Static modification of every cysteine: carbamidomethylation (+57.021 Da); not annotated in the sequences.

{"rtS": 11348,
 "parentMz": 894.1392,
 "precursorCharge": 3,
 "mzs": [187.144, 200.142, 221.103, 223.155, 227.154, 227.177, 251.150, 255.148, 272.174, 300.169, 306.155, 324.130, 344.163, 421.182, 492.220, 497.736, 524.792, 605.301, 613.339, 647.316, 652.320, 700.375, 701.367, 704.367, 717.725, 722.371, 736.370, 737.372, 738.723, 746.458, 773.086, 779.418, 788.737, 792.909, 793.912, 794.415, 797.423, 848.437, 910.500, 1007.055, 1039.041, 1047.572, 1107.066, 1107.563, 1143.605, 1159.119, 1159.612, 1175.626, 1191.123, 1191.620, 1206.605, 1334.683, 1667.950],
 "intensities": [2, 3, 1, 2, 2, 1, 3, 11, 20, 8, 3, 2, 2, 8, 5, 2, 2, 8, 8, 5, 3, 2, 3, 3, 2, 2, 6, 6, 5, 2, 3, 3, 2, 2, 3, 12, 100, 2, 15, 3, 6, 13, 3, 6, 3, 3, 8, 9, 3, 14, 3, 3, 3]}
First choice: WLPAHDALLEM[Oxidation]LVQHLPSPAAAQR
Assignment confidence: 90%
Other contenders: -
Chemical formula: C121H190N34O33S
Calculated mass: 2679.3955 Da
Precursor mass error: +0.1 ppm
Matched intensity: 71%
Bonds covered: 9 of 23
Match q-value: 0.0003
Order not fixed by the main ion series: W1-L2, P3-A4, H5-M11, L12-V13, P19-R24
Peak annotations:
m/z 613.339: y6
m/z 700.375: y7
m/z 797.423: y8
m/z 910.500: y9
m/z 1047.572: y10
m/z 1175.626: y11
m/z 1107.066: y20^2
m/z 1191.123: y22^2
m/z 794.415: y22^3
m/z 300.169: b2
m/z 647.316: b11^2
m/z 779.418: y8-H2O
m/z 1159.119: y22-CH4SO^2
m/z 272.174: a2
m/z 223.155: int HL-CO
m/z 227.177: int LL
m/z 251.150: int HL
m/z 306.155: int PAH
m/z 324.130: int AHD
m/z 421.182: int PAHD
m/z 492.220: int PAHDA
m/z 605.301: int PAHDAL
m/z 1107.563: y20^2 M+1
m/z 1159.612: y22-CH4SO^2 M+1

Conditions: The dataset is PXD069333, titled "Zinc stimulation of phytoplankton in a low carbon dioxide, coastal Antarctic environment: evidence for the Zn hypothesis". Conditions of this sample: organism: marine phytoplankton community (marine metagenome); material: seawater particulate biomass on GFF filter; setting: coastal Antarctic surface ocean, shipboard incubation. Enzyme: trypsin. Instrument used: Orbitrap Fusion.